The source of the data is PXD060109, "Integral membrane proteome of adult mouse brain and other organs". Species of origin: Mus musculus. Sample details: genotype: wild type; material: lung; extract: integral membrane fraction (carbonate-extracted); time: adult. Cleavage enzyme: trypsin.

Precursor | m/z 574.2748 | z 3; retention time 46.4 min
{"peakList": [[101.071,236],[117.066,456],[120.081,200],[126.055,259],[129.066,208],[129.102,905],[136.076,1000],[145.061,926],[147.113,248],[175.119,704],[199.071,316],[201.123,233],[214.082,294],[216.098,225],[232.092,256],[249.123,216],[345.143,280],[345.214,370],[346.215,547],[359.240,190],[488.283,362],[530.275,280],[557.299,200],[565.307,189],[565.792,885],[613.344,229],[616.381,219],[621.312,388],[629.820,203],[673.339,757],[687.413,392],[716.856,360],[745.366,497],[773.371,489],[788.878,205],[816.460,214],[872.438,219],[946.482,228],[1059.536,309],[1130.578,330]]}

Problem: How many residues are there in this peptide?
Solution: The peptide has 17 residues.

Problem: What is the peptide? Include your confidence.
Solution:
1. SGSGSSQADQEAKELAR - near certain

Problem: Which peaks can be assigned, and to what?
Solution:
Q immonium	101.07
a2	117.07
b2	145.06
y1	175.12
b3-18	214.08
int SQ	216.10
b3	232.09
y3	359.24
y4	488.28
y9^2	530.28
y10^2	565.79
y5	616.38
y11-17^2	621.31
y11^2	629.82
y12^2	673.34
y6	687.41
y13^2	716.86
y14^2	745.37
y15^2	788.88
y7	816.46
y9	1059.54
y10	1130.58